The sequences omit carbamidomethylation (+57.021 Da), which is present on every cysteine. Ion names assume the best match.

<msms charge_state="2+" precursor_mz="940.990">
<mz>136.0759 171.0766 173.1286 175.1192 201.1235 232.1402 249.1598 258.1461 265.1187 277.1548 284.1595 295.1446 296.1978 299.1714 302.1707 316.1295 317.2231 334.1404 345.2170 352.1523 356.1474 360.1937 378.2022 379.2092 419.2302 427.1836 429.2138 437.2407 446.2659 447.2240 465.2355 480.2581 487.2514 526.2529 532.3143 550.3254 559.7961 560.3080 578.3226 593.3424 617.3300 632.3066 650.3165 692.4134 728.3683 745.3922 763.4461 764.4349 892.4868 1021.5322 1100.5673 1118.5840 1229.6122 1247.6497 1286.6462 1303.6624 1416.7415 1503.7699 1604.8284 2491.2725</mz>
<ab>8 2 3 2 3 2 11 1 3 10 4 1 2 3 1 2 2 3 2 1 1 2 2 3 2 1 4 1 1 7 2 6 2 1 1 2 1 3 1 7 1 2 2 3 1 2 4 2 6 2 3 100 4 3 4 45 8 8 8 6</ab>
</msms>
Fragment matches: 1118.5840 y10+; 1303.6624 y12+; 249.1598 a2+; 277.1548 b2+; 1503.7699 y14+; 1416.7415 y13+; 136.0759 Y immonium; 1604.8284 y15+; 447.2240 b4-H2O+; 593.3424 y5+; 480.2581 y4+; 892.4868 y8+; 763.4461 y7+; 1286.6462 y12-NH3+; 284.1595 internal TSL-H2O; 1229.6122 y11-NH3+; 334.1404 internal YTS-H2O; 201.1235 internal SL; 560.3080 b5-H2O+; 379.2092 y3+; 299.1714 internal LGQ; 265.1187 internal YT; 173.1286 internal SL-CO; 692.4134 y6+; 1100.5673 y10-H2O+; 232.1402 y2+; 378.2022 b3+; 360.1937 b3-H2O+; 465.2355 b4+; 175.1192 y1+; 745.3922 b7-H2O+; 419.2302 internal LTFG; 550.3254 a5+; 1021.5322 y9+; 302.1707 internal TSL; 356.1474 internal PEE; 437.2407 a4+; 352.1523 internal YTS; 427.1836 internal PEEA; 578.3226 b5+; 258.1461 internal SLG; 526.2529 internal PEEAV; 559.7961 y10++; 617.3300 b6-H2O+
First choice: IYTSLGQPEEAVLTFGR
Posterior probability: 0.99
Formula: C85H133N21O27
Monoisotopic mass: 1879.9680 Da
Share of listed intensity explained: 90%
Observed mass: 1879.965 Da
Residues the ladder does not order: I1-Y2, G6-Q7

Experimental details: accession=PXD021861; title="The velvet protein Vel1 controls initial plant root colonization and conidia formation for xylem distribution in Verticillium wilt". The sample comes from Verticillium dahliae JR2. The sample: strain: JR2; material: mycelium; medium: potato dextrose medium; time: 72 h growth; extract: GFP-Trap affinity pull-down. The proteins had been digested by trypsin. Run on Q Exactive HF. These are deconvoluted peaks, so an ion of higher charge, the precursor included, can appear at its 1+ m/z.